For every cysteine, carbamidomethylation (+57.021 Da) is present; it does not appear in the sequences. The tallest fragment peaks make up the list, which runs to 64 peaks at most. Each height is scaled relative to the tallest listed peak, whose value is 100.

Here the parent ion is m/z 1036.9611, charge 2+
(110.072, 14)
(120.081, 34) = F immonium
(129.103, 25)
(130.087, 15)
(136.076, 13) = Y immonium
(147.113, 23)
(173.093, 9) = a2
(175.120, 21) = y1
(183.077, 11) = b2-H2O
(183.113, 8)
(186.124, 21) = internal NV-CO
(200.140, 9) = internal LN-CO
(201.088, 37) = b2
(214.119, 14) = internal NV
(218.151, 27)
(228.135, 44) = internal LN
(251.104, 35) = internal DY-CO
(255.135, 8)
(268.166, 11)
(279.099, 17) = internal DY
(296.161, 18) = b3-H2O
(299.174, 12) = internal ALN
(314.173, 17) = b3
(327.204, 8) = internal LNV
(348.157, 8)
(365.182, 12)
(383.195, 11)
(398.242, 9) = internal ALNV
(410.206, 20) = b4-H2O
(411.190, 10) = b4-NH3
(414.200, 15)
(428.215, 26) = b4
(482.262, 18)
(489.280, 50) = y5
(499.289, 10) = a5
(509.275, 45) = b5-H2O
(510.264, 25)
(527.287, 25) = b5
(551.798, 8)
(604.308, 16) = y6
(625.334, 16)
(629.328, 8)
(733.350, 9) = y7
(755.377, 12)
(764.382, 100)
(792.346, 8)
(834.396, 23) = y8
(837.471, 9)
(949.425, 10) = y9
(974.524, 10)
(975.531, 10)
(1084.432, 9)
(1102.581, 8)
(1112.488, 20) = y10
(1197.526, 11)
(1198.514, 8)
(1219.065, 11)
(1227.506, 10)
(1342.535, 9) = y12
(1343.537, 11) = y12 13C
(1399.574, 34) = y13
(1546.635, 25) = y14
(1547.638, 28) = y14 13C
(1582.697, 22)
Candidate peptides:
  EALNVFGN[Deamidated]DYDTEDGTGVR - firm, 99%
Mods: deamidation on N8
Formula: C87H129N23O36
Calculated monoisotopic mass: 2071.8971 Da
Precursor mass error: +5.1 ppm
Matched intensity: 59%
Backbone bonds with an ion: 13 of 18
Protein: UDP-glucose 4-epimerase (GALE, Q14376)
Stretches of unproven order: E1-A2, N8-D9, G15-V18

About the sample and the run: The origin of the sample is Homo sapiens. Sample conditions: method: Q Exactive, LC-MS/MS. The protease here was trypsin. Fragmented by HCD.